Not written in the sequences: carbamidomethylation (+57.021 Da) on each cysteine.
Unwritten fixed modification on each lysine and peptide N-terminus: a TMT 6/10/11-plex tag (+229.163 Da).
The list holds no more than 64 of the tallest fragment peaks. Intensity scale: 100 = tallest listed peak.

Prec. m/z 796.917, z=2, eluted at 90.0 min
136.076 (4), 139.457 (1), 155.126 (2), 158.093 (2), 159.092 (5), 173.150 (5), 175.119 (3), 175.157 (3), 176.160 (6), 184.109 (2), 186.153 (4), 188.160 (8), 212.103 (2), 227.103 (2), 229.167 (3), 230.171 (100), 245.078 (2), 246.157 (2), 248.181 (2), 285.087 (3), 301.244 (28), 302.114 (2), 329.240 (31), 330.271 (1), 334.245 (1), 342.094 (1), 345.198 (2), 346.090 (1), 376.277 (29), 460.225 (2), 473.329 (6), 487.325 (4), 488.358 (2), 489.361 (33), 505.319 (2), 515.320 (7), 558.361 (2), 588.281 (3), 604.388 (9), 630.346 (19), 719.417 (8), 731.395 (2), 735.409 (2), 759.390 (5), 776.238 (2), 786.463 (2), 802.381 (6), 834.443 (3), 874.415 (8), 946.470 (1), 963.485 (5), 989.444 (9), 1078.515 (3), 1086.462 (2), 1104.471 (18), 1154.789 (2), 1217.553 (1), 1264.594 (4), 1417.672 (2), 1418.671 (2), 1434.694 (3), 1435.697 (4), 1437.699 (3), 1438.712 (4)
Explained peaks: [(376.277, "y1"), (489.361, "y2"), (604.388, "y3"), (719.417, "y4"), (834.443, "y5"), (963.485, "y6"), (1078.515, "y7"), (1264.594, "y8"), (329.240, "b1"), (515.320, "b2"), (630.346, "b3"), (759.390, "b4"), (874.415, "b5"), (989.444, "b6"), (1104.471, "b7"), (1217.553, "b8"), (1086.462, "b7-H2O"), (301.244, "a1"), (487.325, "a2"), (731.395, "a4"), (245.078, "int(DE)"), (302.114, "int(WD)"), (346.090, "int(DDD)"), (159.092, "immonium W"), (230.171, "whole tag")]
Proposed peptide: VWDEDDDIK
Match confidence: confident, 99%
Other candidates: none
Modifications: only the fixed ones; Bonds covered: 8 of 8; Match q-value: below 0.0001; Precursor neutral mass: 1591.819 Da; Order not shown by the fragments: none

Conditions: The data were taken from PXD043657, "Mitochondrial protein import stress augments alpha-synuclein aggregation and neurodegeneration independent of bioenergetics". In terms of species, the sample is from Mus musculus. Experimental condition: material: spinal cord, Triton X-100 insoluble fraction; extract: 0.5% Triton X-100 insoluble fraction. Enzymatic digestion was performed using trypsin. MS used: Orbitrap Fusion Lumos.